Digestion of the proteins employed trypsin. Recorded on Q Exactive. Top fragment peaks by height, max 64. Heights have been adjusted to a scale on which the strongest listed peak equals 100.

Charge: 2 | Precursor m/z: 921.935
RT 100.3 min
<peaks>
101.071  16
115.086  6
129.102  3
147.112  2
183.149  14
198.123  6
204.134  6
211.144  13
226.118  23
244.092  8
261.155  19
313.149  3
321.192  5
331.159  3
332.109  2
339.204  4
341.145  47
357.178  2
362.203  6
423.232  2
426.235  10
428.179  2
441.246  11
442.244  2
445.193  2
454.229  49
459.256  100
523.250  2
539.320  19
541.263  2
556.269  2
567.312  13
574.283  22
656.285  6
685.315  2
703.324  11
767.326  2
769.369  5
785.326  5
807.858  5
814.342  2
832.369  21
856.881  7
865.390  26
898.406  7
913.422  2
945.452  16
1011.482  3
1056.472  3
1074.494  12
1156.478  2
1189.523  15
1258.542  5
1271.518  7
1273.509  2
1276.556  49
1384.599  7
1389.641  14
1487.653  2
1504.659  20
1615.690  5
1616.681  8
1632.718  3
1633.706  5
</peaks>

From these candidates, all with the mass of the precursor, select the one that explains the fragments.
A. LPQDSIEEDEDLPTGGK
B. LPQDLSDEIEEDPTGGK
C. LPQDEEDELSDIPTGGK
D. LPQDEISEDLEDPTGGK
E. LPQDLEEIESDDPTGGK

B

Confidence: 99%
Annotation:
101.07: Q immonium
129.10: y1-H2O+
147.11: y1+
183.15: a2+
198.12: internal PQ-CO
204.13: y2+
211.14: b2+
226.12: internal PQ
244.09: internal QD
261.16: y3+
313.15: internal PTGG
321.19: b3-H2O+
332.11: internal SDE
339.20: b3+
341.15: internal PQD
357.18: internal QDL
362.20: y4+
426.24: a4+
441.25: y5-H2O+
445.19: internal LSDE
454.23: b4+
459.26: y5+
539.32: a5+
541.26: internal PQDLS
556.27: y6-H2O+
567.31: b5+
574.28: y6+
656.29: internal PQDLSD
685.32: y7-H2O+
703.32: y7+
769.37: b7+
807.86: y15-H2O++
832.37: y8+
856.88: y16-NH3++
865.39: y16++
898.41: b8+
913.42: prec-NH3++
945.45: y9+
1056.47: y10-H2O+
1074.49: y10+
1189.52: y11+
1258.54: y12-H2O+
1276.56: y12+
1384.60: b12+
1389.64: y13+
1504.66: y14+
1615.69: y15-NH3+
1616.68: y15-NH3+ 13C
1632.72: y15+